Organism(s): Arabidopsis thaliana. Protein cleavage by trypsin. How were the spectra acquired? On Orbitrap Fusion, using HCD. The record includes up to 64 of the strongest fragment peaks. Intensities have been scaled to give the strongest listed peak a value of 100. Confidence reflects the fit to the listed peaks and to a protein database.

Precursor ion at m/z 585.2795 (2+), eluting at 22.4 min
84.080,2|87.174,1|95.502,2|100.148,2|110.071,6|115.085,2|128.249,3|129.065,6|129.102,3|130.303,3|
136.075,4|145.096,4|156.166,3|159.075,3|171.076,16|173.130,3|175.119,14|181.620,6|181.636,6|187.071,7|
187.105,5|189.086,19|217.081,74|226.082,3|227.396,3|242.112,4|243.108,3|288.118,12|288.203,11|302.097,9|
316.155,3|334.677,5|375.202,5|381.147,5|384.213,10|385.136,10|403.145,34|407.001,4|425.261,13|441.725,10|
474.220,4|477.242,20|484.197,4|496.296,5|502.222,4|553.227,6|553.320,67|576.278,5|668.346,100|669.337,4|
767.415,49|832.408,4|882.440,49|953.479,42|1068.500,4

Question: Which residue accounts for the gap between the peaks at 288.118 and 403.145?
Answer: The gap is 115.027, which matches aspartate (D), residue mass 115.027.

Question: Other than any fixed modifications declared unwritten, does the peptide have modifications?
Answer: No, nothing to report.

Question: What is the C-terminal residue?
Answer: R, that is, arginine.

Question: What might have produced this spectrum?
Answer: TDADVDGAHIR (near certain, 99%)

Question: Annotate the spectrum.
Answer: [(110.071, "imm H"), (129.065, "internal-GA"), (159.075, "internal-DA-CO"), (175.119, "y1"), (187.071, "internal-DA"), (189.086, "a2"), (217.081, "b2"), (288.118, "b3"), (288.203, "y2"), (302.097, "internal-DAD"), (334.677, "y6++"), (375.202, "y7-H2O++"), (384.213, "y7++"), (385.136, "b4-H2O"), (403.145, "b4"), (425.261, "y3"), (441.725, "y8++"), (477.242, "y9++"), (496.296, "y4"), (553.320, "y5"), (576.278, "precursor-H2O++"), (668.346, "y6"), (767.415, "y7"), (882.440, "y8"), (953.479, "y9"), (1068.500, "y10")]

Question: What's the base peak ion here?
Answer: m/z 668.346 is labelled y6, which refers to the last 6 residues (DGAHIR), charge 1+.

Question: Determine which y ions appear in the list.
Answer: y1, y2, y3, y4, y5, y6, y7, y8, y9 and y10.

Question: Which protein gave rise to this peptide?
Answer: DNA gyrase subunit B, mitochondrial (GYRBM, Q94BZ7), residues 592 to 602; number of other genes with the same peptide: 7.

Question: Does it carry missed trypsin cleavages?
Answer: The peptide contains none.